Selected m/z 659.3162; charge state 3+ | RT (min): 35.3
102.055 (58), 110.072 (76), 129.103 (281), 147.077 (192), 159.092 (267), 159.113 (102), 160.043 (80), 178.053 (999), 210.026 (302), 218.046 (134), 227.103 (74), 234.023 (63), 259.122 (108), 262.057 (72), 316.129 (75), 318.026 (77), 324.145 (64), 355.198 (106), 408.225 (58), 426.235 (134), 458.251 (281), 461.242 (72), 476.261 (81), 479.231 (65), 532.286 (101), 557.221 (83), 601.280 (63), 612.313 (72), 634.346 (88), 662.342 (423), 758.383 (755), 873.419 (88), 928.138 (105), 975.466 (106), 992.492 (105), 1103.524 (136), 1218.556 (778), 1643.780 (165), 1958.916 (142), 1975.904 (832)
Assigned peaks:
b10: 1218.56
y7: 758.38
b5: 662.34
b4-H2O: 458.25
imm. W: 159.09
y2: 147.08
b14: 1643.78
b9: 1103.52
internal PEKA: 426.24
internal PEK: 355.20
b8: 975.47
y5: 532.29
a5: 634.35
y8: 873.42
internal PSEQD: 557.22
b4: 476.26
imm. H: 110.07
internal PE: 227.10
internal PEKAW: 612.31
b8-H2O²⁺: 479.23
internal HW: 324.15
imm. E: 102.06
Sequence: [-17.0265]-QVKHWPSEQDPEKAWGA
Posterior probability: 0.99
Elemental formula: C90H126N24O27
Error: +2.2 ppm
Backbone bonds with an ion: 8 of 16
Species: Homo sapiens
Measured neutral mass: 1974.927 Da
Residues whose order the peaks leave open: Q1-H4, P6-E8, P11-E12, K13-A14, G16-A17

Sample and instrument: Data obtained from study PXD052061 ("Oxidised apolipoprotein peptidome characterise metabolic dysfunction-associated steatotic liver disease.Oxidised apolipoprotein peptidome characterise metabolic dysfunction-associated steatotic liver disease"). Source species: Homo sapiens. Experimental condition: material: serum. The workflow contained no protease digestion step. Which instrument? Q Exactive.